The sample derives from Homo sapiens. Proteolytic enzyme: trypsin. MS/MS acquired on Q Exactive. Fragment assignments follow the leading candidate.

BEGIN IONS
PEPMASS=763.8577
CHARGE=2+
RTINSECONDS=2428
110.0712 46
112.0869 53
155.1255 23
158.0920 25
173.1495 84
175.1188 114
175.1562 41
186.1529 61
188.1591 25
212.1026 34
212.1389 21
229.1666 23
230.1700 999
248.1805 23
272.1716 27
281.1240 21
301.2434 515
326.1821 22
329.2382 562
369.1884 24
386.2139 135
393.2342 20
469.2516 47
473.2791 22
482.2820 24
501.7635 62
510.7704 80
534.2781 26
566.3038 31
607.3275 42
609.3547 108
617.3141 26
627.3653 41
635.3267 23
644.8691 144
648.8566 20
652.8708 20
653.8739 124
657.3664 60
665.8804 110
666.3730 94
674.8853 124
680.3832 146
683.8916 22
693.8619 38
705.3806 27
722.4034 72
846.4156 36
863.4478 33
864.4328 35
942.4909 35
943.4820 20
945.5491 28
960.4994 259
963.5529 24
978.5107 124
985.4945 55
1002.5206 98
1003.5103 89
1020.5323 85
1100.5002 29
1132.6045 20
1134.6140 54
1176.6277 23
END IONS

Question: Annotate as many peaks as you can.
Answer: 175.1188 -> y(1)+ +R; 386.2139 -> y(3)+ +PN; 329.2382 -> b(1)+ +[TMT6plex]-V; 960.4994 -> b(7)+; 158.0920 -> y(1)-NH3+; 369.1884 -> y(3)-NH3+; 469.2516 -> y(4)-H3PO4+; 722.4034 -> y(6)-H3PO4+; 1100.5002 -> y(10)-H3PO4+; 609.3547 -> b(5)-H3PO4+; 942.4909 -> b(7)-H2O+; 301.2434 -> a(1)+; 212.1026 -> PGG internal; 112.0869 -> Imm-R-NH3; 230.1700 -> cleaved tag

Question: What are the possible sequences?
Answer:
1) [TMT6plex]-VPGGS[Phospho]PRT[Phospho]PNR (confidence 99%)